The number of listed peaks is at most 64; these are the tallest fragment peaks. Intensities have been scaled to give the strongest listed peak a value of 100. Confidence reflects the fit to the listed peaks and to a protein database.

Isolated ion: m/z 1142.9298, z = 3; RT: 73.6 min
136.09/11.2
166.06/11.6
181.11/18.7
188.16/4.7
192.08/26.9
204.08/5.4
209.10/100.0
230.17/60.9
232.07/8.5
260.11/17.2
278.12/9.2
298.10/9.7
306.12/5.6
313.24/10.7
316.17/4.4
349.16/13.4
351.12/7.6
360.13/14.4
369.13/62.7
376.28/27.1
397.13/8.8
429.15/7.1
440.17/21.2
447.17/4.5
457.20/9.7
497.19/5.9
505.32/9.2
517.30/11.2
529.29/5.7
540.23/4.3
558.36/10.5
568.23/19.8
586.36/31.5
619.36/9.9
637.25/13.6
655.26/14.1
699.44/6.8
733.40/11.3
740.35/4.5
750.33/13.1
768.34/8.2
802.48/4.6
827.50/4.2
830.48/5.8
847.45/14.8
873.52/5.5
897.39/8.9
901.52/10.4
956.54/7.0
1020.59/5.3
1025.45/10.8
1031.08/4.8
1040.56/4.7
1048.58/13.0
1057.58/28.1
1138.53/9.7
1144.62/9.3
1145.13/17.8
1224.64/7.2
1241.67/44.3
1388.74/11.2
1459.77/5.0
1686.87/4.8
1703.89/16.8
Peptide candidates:
1. AHC[Carbamidomethyl]AQSIEQLPMK[TMT6plex]PFAFPSPLNNNEK[TMT6plex] (confidence 99%)
Theoretical neutral mass: 3425.7630 Da
Precursor mass error: +1.3 ppm
Intensity explained: 78%
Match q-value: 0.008
Residues whose order the peaks leave open: A1-H2, P11-M12, P14-F15, P20-L21
Peak annotations: b2 (209.10) | b3 (369.13) | whole tag (230.17) | y9 (1241.67) | int PMK[TMT6plex] (586.36) | y7 (1057.58) | y1 (376.28) | b4 (440.17) | b5 (568.23) | a2 (181.11) | y16++ (1145.13) | y13 (1703.89) | y5 (847.45) | int C[Carbamidomethyl]AQ (360.13) | b6 (655.26) | b6-H2O (637.25) | b7-H2O (750.33) | y4 (733.40) | y10 (1388.74) | b9 (1025.45) | int PMK[TMT6plex]PFA (901.52) | y3 (619.36) | b10 (1138.53) | int HC[Carbamidomethyl] (298.10) | y8 (1144.62) | y2 (505.32) | b8 (897.39) | int C[Carbamidomethyl]A (232.07) | b7 (768.34) | b3-H2O (351.12) | y9-NH3 (1224.64) | int LPMK[TMT6plex] (699.44) | int HC[Carbamidomethyl]AQ (497.19) | int PMK[TMT6plex]PF (830.48) | y7++ (529.29) | int C[Carbamidomethyl]A-CO (204.08) | y11 (1459.77) | y13-NH3 (1686.87) | y14++ (1031.08) | y7-NH3 (1040.56) | a7 (740.35) | int C[Carbamidomethyl]AQS (447.17) | int PFA (316.17) | a5 (540.23)

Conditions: The analysed material came from Haliotis discus hannai. Sample details: run type: fraction series; material: cerebral ganglion; time of day: 00:00 (group D) and 12:00 (group L) mixed in TMT set. Enzyme used for proteolysis: trypsin. Spectra from LTQ FT, fragmentation method HCD.